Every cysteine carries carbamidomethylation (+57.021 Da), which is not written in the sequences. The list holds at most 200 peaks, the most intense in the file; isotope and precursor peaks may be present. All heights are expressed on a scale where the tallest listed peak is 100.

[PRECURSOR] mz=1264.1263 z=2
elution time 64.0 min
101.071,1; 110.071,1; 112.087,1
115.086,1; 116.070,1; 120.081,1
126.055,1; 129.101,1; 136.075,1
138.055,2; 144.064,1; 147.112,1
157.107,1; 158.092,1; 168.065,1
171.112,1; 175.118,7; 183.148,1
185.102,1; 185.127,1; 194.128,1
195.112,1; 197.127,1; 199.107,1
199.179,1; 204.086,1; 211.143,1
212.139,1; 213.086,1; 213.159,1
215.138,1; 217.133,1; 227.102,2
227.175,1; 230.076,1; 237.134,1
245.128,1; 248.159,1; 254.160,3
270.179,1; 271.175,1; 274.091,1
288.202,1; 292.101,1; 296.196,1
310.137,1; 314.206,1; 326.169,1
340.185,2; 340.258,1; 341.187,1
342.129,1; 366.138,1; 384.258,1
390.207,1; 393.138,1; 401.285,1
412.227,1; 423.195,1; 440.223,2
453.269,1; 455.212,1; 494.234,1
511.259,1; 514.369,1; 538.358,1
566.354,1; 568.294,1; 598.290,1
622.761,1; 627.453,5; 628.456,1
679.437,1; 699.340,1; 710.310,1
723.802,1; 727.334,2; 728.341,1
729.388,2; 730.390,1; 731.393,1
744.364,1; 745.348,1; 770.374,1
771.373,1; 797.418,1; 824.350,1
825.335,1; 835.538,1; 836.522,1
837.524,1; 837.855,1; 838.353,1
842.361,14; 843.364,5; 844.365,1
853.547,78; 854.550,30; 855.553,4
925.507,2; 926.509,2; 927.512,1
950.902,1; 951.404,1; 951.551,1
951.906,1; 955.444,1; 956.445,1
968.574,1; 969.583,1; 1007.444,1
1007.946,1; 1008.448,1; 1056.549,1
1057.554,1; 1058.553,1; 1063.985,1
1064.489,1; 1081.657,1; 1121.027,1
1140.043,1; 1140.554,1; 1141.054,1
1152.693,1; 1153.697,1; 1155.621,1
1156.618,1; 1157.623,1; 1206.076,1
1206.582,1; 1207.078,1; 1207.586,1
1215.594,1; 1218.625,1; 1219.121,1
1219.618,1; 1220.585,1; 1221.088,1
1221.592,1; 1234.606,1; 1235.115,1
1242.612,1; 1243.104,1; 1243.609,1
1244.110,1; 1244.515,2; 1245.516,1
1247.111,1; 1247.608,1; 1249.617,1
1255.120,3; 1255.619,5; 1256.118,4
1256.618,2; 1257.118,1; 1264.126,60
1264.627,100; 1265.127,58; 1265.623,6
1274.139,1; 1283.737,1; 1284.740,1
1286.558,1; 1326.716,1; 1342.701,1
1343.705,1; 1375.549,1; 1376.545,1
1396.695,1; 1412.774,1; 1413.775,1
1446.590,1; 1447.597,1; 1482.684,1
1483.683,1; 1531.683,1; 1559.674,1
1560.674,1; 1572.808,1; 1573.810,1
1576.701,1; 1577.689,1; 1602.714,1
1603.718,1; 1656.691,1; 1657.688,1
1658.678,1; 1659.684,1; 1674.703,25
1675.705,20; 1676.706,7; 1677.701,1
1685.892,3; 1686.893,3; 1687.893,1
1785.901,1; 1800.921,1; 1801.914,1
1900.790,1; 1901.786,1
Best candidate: PRGEASEDLCEMALDPELLLLR
Match probability: 99%
Theoretical neutral mass: 2526.2458 Da | Precursor mass error: -3.1 ppm | Bond coverage: 19 of 21 | Protein: Cell cycle and apoptosis regulator protein 2 (CCAR2, Q8N163) | Location: 635-656 | Taxon: Homo sapiens | Measured neutral mass: 2526.238 Da | Order not shown by the fragments: G3-E4, P16-E17
Fragment matches: Imm-R-NH3 112.087, y1-H2O 157.107, y1-NH3 158.092, y1 175.118, int AL 185.127, int PE-CO 199.107, int LL-CO 199.179, int DP 213.086, int PE 227.102, int LL 227.175, b2-NH3 237.134, b2 254.160, y2-NH3 271.175, y2 288.202, int LDP 326.169, int PEL 340.185, int LLL 340.258, int PEL isotope 341.187, int DPE 342.129, y3-NH3 384.258, y3 401.285, a4 412.227, b4-NH3 423.195, b4 440.223, int PELL 453.269, int LDPE 455.212, b5-NH3 494.234, b5 511.259, y4 514.369, int PELLL 566.354, b6 598.290, b11²⁺ 622.761, y5 627.453, y5 isotope 628.456, int PELLLL 679.437, a7 699.340, b7-NH3 710.310, b13²⁺ 723.802, b7 727.334, b7 isotope 728.341, b8-H2O 824.350, b8-NH3 825.335, y7-H2O 835.538, y7-NH3 836.522, y7-NH3 isotope 837.524, b15²⁺ 837.855, b15²⁺ isotope 838.353, b8 842.361, b8 isotope 843.364, b8 2nd isotope 844.365, y7 853.547, y7 isotope 854.550, y7 2nd isotope 855.553, b17²⁺ 950.902, b17²⁺ isotope 951.404, y8-NH3 951.551, b17²⁺ 2nd isotope 951.906, b9 955.444, b9 isotope 956.445, y8 968.574, y8 isotope 969.583, b18²⁺ 1007.444, b18²⁺ isotope 1007.946, b18²⁺ 2nd isotope 1008.448, b19²⁺ 1063.985, b19²⁺ isotope 1064.489, y9 1081.657, y10 1152.693, y10 isotope 1153.697, y21²⁺ 1215.594, b11 1244.515, b11 isotope 1245.516, parent-H2O²⁺ 1255.120, parent-NH3²⁺ 1255.619, parent-NH3²⁺ isotope 1256.118, parent-NH3²⁺ 2nd isotope 1256.618, parent-NH3²⁺ 3rd isotope 1257.118, parent²⁺ 1264.126, parent²⁺ isotope 1264.627, parent²⁺ 2nd isotope 1265.127, parent²⁺ 3rd isotope 1265.623, y11 1283.737, y11 isotope 1284.740, b12 1375.549, b12 isotope 1376.545, y12 1412.774, y12 isotope 1413.775, b13 1446.590, b13 isotope 1447.597, a14 1531.683, b14 1559.674, b14 isotope 1560.674, y13 1572.808, y13 isotope 1573.810, b15-H2O 1656.691, b15-NH3 1657.688, b15-NH3 isotope 1658.678, b15-NH3 2nd isotope 1659.684, b15 1674.703, b15 isotope 1675.705, b15 2nd isotope 1676.706, b15 3rd isotope 1677.701, y14 1685.892, y14 isotope 1686.893, y14 2nd isotope 1687.893, y15 1800.921, y15 isotope 1801.914, b17 1900.790, b17 isotope 1901.786

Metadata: The sample was obtained from Homo sapiens. Conditions of this sample: strain: HEK293; material: cells; extract: total proteome; method: SILAC labelling; fraction: 08. Proteolysis was carried out with trypsin. The spectra were recorded with HCD fragmentation.